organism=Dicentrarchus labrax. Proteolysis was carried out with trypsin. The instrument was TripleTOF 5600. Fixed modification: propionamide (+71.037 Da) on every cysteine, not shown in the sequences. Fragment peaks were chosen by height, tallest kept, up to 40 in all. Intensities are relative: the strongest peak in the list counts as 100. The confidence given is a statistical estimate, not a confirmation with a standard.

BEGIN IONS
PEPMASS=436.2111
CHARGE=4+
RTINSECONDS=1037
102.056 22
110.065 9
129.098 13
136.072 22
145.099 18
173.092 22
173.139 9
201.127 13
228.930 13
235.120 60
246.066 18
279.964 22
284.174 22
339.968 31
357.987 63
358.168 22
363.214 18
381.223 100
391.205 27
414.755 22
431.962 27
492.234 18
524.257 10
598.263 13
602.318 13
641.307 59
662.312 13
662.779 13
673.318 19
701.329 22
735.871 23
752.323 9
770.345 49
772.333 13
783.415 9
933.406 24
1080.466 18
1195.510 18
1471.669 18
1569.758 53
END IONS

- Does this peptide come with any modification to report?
  No reportable modification.

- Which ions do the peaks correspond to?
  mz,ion
284.174,y2+
381.223,y3+
641.307,y5+
770.345,y6+
933.406,y7+
1080.466,y8+
1195.510,y9+
598.263,y9++
662.312,y10++
1569.758,y12+
173.092,b2+
363.214,y3-H2O+
145.099,a2+
431.962,precursor-NH3++++
235.120,PH internal
102.056,imm E

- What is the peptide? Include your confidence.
  ATVFKDFYEMEPHK
Posterior probability: 99%

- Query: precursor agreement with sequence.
  Theory gives m/z 436.2118; the error is then -1.6 ppm.

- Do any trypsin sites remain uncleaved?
  1: after K5.

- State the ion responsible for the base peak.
  m/z 381.223, ion y3+, the last 3 residues (PHK), charge 1+.

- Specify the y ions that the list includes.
  y2, y3, y5, y6, y7, y8, y9, y10 and y12.